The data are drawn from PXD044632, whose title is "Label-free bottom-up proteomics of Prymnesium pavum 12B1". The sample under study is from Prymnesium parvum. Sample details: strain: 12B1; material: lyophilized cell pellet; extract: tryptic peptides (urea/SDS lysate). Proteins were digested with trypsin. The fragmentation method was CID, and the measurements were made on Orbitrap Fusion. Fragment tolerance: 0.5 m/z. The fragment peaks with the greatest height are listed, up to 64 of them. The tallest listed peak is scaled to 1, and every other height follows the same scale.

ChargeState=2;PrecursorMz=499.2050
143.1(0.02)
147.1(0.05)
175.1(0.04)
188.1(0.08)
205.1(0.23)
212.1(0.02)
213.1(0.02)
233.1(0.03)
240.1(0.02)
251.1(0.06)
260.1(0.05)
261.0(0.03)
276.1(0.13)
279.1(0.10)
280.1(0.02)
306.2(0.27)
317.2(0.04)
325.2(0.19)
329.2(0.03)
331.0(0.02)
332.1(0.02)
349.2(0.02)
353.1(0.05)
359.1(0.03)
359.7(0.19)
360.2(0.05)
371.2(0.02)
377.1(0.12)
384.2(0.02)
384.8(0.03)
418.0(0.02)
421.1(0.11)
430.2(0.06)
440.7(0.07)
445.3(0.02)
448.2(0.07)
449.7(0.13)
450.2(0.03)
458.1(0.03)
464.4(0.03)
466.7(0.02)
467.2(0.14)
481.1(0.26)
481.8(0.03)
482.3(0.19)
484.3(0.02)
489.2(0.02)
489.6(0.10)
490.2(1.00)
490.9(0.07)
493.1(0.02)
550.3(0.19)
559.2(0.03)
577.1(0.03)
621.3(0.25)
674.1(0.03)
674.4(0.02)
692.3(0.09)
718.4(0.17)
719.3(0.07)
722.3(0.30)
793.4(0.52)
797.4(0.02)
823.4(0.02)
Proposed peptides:
* GM[Oxidation]ATAEDMR (99%)
Modified residues: oxidation on M2 | Formula: C37H64N12O16S2 | Calculated monoisotopic mass: 996.4005 Da | From protein: Calreticulin (AB1Y20_008697, A0AB34IS83) | Position in protein: 61-69 | Protein's organism: Prymnesium parvum | Measured neutral mass: 996.395 Da
Peaks accounted for:
175.1 y1
306.2 y2
421.1 y3
550.3 y4
621.3 y5
722.3 y6
793.4 y7
205.1 b2
276.1 b3
377.1 b4
448.2 b5
692.3 b7
823.4 b8
359.1 b4-18
430.2 b5-18
559.2 b6-18
349.2 a4
490.2 precursor-18^2